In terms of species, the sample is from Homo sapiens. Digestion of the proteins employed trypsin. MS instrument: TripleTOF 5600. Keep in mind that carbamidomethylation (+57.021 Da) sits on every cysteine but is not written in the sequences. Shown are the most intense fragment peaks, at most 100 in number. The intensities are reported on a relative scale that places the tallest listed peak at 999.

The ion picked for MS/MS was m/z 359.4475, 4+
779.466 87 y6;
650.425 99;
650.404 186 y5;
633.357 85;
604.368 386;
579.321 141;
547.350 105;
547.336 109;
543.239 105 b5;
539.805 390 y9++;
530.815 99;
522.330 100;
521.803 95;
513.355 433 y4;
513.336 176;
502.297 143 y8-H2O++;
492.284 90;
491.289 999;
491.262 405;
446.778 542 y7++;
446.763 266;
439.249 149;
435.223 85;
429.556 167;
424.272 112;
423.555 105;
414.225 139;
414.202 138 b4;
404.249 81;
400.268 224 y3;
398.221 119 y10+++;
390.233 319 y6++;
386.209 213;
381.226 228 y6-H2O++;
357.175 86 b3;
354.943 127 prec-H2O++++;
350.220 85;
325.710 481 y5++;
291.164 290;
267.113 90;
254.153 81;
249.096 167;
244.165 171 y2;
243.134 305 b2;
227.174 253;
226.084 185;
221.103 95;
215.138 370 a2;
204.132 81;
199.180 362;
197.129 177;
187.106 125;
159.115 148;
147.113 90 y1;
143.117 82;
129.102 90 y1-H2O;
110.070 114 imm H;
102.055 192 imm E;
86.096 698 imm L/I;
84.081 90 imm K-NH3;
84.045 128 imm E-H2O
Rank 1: LENGELEHIRPK [99%]
Mods: none
Molecular formula: C62H103N19O20
Calculated monoisotopic mass: 1433.7627 Da
Mass error: -1.2 ppm
Share of listed intensity explained: 48%
Bonds covered: 10 of 11
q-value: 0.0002
Order taken from the database: L1-E2